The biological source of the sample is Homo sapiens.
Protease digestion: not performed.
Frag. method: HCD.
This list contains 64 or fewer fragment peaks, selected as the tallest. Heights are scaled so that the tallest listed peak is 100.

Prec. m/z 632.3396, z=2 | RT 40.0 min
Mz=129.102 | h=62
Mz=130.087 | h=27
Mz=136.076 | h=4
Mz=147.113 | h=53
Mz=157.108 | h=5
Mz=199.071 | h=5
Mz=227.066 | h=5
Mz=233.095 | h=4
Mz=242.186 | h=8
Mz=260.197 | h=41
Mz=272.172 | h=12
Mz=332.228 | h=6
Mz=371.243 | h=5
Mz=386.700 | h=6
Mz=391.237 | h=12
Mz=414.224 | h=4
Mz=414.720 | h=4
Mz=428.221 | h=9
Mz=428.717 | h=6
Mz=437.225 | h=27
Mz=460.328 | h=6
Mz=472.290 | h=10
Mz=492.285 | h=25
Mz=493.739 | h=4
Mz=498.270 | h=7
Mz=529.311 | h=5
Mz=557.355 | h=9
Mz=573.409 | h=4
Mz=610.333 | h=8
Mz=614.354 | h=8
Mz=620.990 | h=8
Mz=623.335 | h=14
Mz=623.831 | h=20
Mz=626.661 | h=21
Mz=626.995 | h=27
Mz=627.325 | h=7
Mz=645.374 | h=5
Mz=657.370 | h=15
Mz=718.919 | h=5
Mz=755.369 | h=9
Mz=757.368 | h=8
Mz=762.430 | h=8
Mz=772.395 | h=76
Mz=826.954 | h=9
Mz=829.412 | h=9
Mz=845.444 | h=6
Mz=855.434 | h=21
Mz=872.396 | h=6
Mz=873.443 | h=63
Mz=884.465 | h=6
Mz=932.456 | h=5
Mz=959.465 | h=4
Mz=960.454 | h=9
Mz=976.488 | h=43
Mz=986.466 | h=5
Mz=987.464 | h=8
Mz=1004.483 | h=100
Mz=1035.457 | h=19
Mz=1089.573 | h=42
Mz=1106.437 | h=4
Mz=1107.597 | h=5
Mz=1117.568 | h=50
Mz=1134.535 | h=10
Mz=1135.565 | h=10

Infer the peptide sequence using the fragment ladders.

Given a precursor m/z of 632.3396 and a charge of 2+, the neutral mass equals 1262.665 Da.

Reading from the C-terminal end, the y series starts at water plus a proton (19.018):
y1 147.113: +128.095 = K
y2 260.197: +113.084 = L/I
y3 391.237: +131.040 = M
y4 492.285: +101.048 = T
Difference between MH+ and the last y ion: 771.39 = a stretch that the mass alone does not identify

Series: b; read from: N-terminus; start: a proton (1.007):
b 371.243: +370.236 = a stretch that the mass alone does not identify
b 472.290: +101.047 = T
b 529.311: +57.021 = G
b 657.370: +128.059 = Q
b 772.395: +115.025 = D
b 873.443: +101.048 = T
b 1004.483: +131.040 = M
b 1117.568: +113.085 = L/I
Remainder from the last b ion to MH+ minus water: 128.09 = K

Partial sequence: {370.236}TGQDTMLK. Read L as L or I.

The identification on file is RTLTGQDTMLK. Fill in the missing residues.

370.236 Da is RTL, whose residues add up to 370.233.
The peptide's calculated mass is 1262.665 Da.

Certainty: very strong, 99%
What each peak is:
ion	m/z
y1-H2O	129.102
y1-NH3	130.087
y1	147.113
internal TM	233.095
y2-H2O	242.186
y2	260.197
b3	371.243
b7^2	386.700
y3	391.237
b8-H2O^2	428.221
b8-NH3^2	428.717
b8^2	437.225
b4	472.290
y4	492.285
b9-H2O^2	493.739
b5	529.311
precursor-H2O^2	623.335
precursor-NH3^2	623.831
b6	657.370
b7-NH3	755.369
b7	772.395
a8	845.444
b8-H2O	855.434
b8	873.443
a9	976.488
b9-H2O	986.466
b9-NH3	987.464
b9	1004.483
a10	1089.573
b10	1117.568